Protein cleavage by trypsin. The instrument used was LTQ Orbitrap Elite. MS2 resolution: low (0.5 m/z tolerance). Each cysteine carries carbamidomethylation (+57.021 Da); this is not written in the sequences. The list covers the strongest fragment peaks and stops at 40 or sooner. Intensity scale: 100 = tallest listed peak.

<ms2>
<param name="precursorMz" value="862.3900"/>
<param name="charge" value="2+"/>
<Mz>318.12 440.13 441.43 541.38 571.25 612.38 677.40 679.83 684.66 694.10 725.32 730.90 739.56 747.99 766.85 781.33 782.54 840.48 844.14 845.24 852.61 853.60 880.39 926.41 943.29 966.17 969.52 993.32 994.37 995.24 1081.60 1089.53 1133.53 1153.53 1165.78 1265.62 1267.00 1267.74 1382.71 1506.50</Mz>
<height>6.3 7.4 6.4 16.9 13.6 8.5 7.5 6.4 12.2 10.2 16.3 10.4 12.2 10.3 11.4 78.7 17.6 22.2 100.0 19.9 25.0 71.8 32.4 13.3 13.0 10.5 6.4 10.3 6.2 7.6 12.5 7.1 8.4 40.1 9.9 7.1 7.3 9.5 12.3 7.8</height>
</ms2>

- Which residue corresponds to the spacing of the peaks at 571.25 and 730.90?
  The separation is 159.65, consistent with cysteine (C) with carbamidomethylation at residue mass 160.03.

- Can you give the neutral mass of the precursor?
  1722.765 Da = 2 × (m/z − 1.00728).

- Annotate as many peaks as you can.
  318.12,y2 +YK[+8.0142]
694.10,y5 +SCE
781.33,y6 +S
880.39,y7 +V
993.32,y8 +L
1153.53,y9 +C
571.25,b5
730.90,b6 +C
844.14,b7 +L
943.29,b8 +V
440.13,b4-H2O
926.41,b8-NH3
1089.53,a10
853.60,parent-H2O++
845.24,b7 isotope
994.37,y8 isotope

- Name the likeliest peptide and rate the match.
  QDVDLCLVSSCEYK[+8.0142]
Match probability: 0.99
Alternative assignments: none in contention